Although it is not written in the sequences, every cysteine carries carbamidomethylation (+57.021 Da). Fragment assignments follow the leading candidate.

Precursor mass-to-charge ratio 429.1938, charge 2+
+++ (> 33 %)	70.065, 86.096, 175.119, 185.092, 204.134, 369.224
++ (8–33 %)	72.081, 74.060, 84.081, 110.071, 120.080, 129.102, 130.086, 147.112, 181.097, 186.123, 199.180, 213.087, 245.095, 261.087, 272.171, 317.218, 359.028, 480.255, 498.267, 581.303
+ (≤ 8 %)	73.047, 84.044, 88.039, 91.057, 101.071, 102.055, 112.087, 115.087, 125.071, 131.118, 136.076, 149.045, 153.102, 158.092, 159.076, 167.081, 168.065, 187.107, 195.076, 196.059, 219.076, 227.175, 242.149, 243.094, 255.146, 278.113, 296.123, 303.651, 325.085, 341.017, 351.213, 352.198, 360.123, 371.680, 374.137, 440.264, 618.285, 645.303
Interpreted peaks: 70.065 = immonium P, 369.224 = y3+, 175.119 = y1+, 185.092 = a2+, 498.267 = y4+, 213.087 = b2+, 480.255 = y4-H2O+, 581.303 = y5-CH4SO+, 272.171 = y2+, 245.095 = internal PM(ox), 84.044 = immonium E-H2O, 645.303 = y5+, 296.123 = b3-CH4SO+, 255.146 = y2-NH3+, 351.213 = y3-H2O+, 112.087 = immonium R-NH3, 195.076 = b2-H2O+, 360.123 = b3+, 102.055 = immonium E, 158.092 = y1-NH3+, 374.137 = internal PM(ox)E, 371.680 = y6++, 88.039 = a1+, 352.198 = y3-NH3+
Proposed sequence: DPM(ox)EPPR 0.99
Modifications: oxidation on M3 | Theoretical neutral mass: 856.3749 Da | Mass error: -2.2 ppm | Explained intensity: 48% | Bonds covered: 6 of 6 | Species: Homo sapiens | Neutral mass: 856.373 Da | Order not fixed by the main ion series: none

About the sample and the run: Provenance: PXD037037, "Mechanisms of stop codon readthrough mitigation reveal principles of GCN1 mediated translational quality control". The study covers Caenorhabditis elegans and Homo sapiens. Peptides were generated by digestion with trypsin. Which instrument and fragmentation? Q Exactive HF and HCD.